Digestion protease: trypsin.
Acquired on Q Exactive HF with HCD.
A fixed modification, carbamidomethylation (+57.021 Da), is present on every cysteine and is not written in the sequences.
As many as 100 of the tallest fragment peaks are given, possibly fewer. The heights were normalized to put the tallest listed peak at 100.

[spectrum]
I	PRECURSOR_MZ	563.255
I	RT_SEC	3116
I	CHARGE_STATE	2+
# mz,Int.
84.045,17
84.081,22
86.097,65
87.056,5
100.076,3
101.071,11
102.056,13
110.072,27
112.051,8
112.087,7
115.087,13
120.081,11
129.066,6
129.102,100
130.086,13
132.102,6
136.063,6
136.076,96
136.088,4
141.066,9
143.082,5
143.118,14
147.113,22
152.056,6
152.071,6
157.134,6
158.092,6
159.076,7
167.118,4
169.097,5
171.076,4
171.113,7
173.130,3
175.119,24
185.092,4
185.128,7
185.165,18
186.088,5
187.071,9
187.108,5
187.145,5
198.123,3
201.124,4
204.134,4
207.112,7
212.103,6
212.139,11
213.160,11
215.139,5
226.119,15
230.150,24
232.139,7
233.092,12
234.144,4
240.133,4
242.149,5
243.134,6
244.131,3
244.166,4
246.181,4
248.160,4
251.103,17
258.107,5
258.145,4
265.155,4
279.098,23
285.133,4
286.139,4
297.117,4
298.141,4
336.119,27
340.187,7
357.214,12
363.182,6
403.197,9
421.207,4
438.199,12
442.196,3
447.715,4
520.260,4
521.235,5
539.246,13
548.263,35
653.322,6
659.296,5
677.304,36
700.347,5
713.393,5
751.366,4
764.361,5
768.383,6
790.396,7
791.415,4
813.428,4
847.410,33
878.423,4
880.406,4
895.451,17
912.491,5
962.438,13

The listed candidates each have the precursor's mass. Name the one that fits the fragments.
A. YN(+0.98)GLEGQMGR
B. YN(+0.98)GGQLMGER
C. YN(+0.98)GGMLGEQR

A fits best. For the b and y ions, the match counts are 10 for A, 6 for B and 6 for C.

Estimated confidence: secure, 99%
Peak annotations: Imm-E-H2O = 84.045, Imm-L/I = 86.097, Imm-Q = 101.071, Imm-E = 102.056, Imm-R-NH3 = 112.087, Imm-Y = 136.076, y1-NH3 = 158.092, y1 = 175.119, y2 = 232.139, a2 = 251.103, b2 = 279.098, int(N(+0.98)GL) = 286.139, b3 = 336.119, y3 = 363.182, y5 = 548.263, y6-H2O = 659.296, y6 = 677.304, y7 = 790.396, y8 = 847.410, y9 = 962.438